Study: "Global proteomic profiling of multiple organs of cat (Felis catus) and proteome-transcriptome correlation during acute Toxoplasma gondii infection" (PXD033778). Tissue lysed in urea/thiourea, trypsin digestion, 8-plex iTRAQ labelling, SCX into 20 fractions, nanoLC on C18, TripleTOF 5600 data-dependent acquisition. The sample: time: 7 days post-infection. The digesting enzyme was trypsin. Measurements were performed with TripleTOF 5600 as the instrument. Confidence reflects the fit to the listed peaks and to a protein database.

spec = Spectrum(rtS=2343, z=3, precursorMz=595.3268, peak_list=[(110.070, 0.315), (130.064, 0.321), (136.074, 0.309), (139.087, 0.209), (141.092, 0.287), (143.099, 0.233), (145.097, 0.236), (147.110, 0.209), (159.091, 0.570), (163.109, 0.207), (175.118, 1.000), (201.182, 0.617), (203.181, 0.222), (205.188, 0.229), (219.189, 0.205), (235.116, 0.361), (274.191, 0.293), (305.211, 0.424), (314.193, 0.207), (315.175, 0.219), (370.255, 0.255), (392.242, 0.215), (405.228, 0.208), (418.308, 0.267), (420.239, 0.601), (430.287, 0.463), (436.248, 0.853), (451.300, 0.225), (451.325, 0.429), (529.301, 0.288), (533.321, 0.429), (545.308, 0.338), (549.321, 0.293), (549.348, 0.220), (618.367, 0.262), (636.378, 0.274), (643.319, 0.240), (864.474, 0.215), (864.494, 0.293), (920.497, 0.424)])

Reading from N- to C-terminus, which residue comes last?
It is arginine (R).

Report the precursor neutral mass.
Neutral mass: 1782.959 Da; formula: (m/z − 1.00728) × 3.

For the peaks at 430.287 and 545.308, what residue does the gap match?
Delta = 115.021; match: aspartate (D) (residue mass 115.027).

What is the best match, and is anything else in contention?
[iTRAQ8plex]-MLSLDFLDDVRR [near certain, 99%]

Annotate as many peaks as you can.
175.12: y1, 436.25: b1, 430.29: y3, 305.21: cleaved tag, 920.50: y7, 545.31: y4, 636.38: b3, 618.37: b3-H2O, 643.32: y5-NH3, 549.35: b2, 864.47: b5, 314.19: y2-NH3

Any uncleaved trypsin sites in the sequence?
The enzyme failed to cut after R11, giving a count of 1.

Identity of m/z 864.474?
m/z 864.474 is identified as b5, representing the first 5 residues (MLSLD), charge 1+.

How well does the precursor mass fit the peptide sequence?
Computed m/z 595.3274, giving -1.1 ppm error.